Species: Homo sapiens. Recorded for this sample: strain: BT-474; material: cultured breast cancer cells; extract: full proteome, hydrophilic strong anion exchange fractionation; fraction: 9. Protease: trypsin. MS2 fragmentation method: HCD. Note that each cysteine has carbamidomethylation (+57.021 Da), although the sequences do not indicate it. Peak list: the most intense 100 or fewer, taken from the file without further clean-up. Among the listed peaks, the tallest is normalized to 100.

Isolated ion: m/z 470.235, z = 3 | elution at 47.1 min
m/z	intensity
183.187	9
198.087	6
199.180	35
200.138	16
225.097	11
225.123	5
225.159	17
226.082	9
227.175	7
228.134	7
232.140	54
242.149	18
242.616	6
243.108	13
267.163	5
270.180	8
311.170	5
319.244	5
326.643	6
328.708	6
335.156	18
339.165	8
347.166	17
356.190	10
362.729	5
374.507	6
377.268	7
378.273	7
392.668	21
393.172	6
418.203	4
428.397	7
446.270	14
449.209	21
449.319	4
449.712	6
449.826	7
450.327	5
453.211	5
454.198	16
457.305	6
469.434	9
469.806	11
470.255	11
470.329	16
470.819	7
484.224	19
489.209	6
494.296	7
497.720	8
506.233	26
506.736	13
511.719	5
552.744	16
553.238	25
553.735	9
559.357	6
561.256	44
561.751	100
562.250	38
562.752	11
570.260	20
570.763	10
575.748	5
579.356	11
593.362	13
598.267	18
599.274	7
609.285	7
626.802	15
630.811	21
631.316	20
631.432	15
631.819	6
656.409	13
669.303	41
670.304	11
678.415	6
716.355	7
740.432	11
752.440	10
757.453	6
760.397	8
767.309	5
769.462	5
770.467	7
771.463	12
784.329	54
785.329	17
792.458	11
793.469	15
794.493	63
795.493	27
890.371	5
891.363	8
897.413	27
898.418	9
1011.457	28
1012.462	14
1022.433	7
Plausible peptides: {"[Carbamyl]-LIQNLDANHDGR": 0.99}
PTMs: carbamylation on the N-terminus
Elemental formula: C57H93N21O21
Calculated monoisotopic mass: 1407.6855 Da
Backbone bonds with an ion: 10 of 11
Source protein: Protein S100-A16 (S100A16, Q96FQ6)
Position in protein: 62-73
Taxon: Homo sapiens
What each peak is:
m/z 232.140: y2
m/z 347.166: y3
m/z 484.224: y4
m/z 242.616: y4^2
m/z 598.267: y5
m/z 669.303: y6
m/z 335.156: y6^2
m/z 784.329: y7
m/z 392.668: y7^2
m/z 897.413: y8
m/z 449.209: y8^2
m/z 1011.457: y9
m/z 506.233: y9^2
m/z 570.260: y10^2
m/z 626.802: y11^2
m/z 418.203: y11^3
m/z 270.180: b2
m/z 326.643: y6-NH3^2
m/z 767.309: y7-NH3
m/z 497.720: y9-NH3^2
m/z 561.256: y10-H2O^2
m/z 561.751: y10-NH3^2
m/z 200.138: NL-CO internal
m/z 228.134: NL internal
m/z 242.149: IQ internal
m/z 243.108: QN internal
m/z 356.190: IQN internal
m/z 393.172: y7^2 isotope
m/z 449.712: y8^2 isotope
m/z 506.736: y9^2 isotope
m/z 562.250: y10-NH3^2 isotope
m/z 562.752: y10-NH3^2 2nd isotope
m/z 570.763: y10^2 isotope
m/z 599.274: y5 isotope
m/z 670.304: y6 isotope
m/z 785.329: y7 isotope
m/z 898.418: y8 isotope
m/z 1012.462: y9 isotope